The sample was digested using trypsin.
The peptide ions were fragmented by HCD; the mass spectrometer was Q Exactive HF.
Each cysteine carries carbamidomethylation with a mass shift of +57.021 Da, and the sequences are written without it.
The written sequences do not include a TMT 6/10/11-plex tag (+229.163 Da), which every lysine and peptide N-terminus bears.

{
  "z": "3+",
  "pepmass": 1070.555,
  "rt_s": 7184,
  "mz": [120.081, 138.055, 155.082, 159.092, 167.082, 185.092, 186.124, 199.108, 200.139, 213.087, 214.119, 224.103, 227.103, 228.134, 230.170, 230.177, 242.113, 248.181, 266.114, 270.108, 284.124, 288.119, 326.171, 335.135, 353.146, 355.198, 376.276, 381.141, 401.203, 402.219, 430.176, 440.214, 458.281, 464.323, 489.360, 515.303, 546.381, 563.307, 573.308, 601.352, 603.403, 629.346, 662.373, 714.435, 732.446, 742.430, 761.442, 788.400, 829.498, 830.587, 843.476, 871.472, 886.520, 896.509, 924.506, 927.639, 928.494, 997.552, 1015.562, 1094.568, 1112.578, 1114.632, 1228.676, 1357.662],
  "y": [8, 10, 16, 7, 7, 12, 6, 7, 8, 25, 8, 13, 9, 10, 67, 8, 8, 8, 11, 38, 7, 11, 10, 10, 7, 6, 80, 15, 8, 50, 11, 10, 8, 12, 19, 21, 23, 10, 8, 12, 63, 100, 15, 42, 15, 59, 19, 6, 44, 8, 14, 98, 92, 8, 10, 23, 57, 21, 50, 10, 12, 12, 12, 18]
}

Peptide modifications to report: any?
Negative.

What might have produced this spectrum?
GDINIEGPSMNIEGPDLNVEGPEGGLK [confident, 99%]

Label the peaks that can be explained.
- internal GP, 155.082
- internal PS-H2O, 167.082
- internal PS, 185.092
- internal NV-CO, 186.124
- internal PE-CO, 199.108
- internal IN-CO, 200.139
- internal PD, 213.087
- internal NV, 214.119
- internal GPS-H2O, 224.103
- internal PE, 227.103
- internal IN, 228.134
- intact tag, 230.170
- internal GPS, 242.113
- internal EGP-H2O, 266.114
- internal GPD, 270.108
- internal EGP, 284.124
- internal PDL, 326.171
- y(1), 376.276
- b(2), 402.219
- internal PSMN, 430.176
- internal PDLN, 440.214
- y(2), 489.360
- b(3), 515.303
- y(3), 546.381
- a(4), 601.352
- y(4), 603.403
- b(4), 629.346
- y(11)-H2O 2+, 662.373
- y(5)-H2O, 714.435
- y(5), 732.446
- b(5), 742.430
- y(6), 829.498
- a(6), 843.476
- b(6), 871.472
- y(7), 886.520
- b(7), 928.494
- y(8)-H2O, 997.552
- y(8), 1015.562
- b(9)-H2O, 1094.568
- b(9), 1112.578
- y(9), 1114.632
- y(10), 1228.676
- b(11), 1357.662

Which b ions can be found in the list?
b2, b3, b4, b5, b6, b7, b9 and b11.

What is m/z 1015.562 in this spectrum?
m/z 1015.562 is y(8): the last 8 residues (EGPEGGLK), charge 1+.